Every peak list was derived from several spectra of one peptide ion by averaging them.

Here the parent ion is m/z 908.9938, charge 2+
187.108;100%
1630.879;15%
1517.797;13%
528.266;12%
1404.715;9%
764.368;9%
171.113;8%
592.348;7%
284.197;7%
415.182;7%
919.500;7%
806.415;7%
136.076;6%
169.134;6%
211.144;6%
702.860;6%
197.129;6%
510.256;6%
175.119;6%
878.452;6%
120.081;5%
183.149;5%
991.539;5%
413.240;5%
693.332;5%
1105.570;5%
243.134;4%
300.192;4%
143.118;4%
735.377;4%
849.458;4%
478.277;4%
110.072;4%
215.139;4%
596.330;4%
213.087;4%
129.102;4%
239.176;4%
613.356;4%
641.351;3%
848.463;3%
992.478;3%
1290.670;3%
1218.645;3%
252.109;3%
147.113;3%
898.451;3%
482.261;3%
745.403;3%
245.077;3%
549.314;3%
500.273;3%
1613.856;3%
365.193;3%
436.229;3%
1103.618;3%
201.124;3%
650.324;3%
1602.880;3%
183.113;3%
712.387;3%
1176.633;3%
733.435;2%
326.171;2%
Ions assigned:
187.108,y2
300.192,y3
1176.633,y12
171.113,b2
284.197,b3
413.240,b4
528.266,b5
641.351,b6
712.387,b7
898.451,b9
1290.670,b13
1404.715,b14
702.860,b14++
1517.797,b15
1630.879,b16
510.256,b5-H2O
1613.856,b16-NH3
143.118,a2
500.273,a5
613.356,a6
1602.880,a16
183.149,internal LP-CO
211.144,internal LP
215.139,internal LE-CO
243.134,internal LE
245.077,internal ED
252.109,internal HN
365.193,internal HNL
415.182,internal GLED
436.229,internal AHNL
478.277,internal HNLL
110.072,imm H
Hits:
- LGLEDIAADLAAHNLLPA (99%)
PTMs: none
Molecular formula: C81H133N21O26
Matched intensity: 65%
Bond coverage: 11 of 17
Source protein: Uncharacterized oxidoreductase YdhV (ydhV, P76192)
Species: Escherichia coli

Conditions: The origin of the sample is Escherichia coli. Fragmentation was carried out by HCD.